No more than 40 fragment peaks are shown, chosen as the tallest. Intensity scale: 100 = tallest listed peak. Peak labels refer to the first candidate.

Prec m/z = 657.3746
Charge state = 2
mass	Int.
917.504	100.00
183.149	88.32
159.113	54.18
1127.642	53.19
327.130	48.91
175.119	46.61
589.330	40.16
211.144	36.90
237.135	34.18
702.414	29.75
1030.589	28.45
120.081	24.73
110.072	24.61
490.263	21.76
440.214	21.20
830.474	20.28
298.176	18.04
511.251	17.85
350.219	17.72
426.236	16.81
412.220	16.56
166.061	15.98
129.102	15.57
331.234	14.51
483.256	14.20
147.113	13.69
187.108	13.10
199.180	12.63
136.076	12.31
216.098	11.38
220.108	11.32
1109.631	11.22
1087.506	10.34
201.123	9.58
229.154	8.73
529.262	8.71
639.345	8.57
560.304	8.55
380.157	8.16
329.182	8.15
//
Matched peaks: {"175.119": "y_1 +R", "490.263": "y_4 +SID", "589.330": "y_5 +V", "702.414": "y_6 +I", "830.474": "y_7 +Q", "917.504": "y_8 +S", "1030.589": "y_9 +L", "1127.642": "y_10 +P", "187.108": "b_2 +SV", "1109.631": "y_10-18", "159.113": "a_2", "183.149": "int(PL-28)", "201.123": "int(LS)", "211.144": "int(PL)", "216.098": "int(SQ)", "298.176": "int(PLS)", "329.182": "int(LSQ)", "426.236": "int(PLSQ)"}
Rank 1: SVPLSQIVSIDR
Confidence: confident
Other candidates: none close
Chemical formula: C57H100N16O19; Calculated mass: 1312.7351 Da; Error: -0.3 ppm; Matched intensity: 62%; Neutral mass: 1312.735 Da; Order not shown by the fragments: S1-V2, S9-D11

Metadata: The study's record names Spodoptera frugiperda and Trichoplusia ni. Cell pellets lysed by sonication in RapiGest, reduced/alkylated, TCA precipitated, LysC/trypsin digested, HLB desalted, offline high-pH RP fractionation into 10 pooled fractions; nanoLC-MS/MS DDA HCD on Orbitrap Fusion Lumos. Recorded for this sample: strain: Sf21; material: cells; extract: tryptic peptides, high pH reversed-phase prefractionated; method: MaxQuant Andromeda peak list, HCD FTMS. Cleaved with trypsin. Note that fragments of known charge are reported as if singly charged.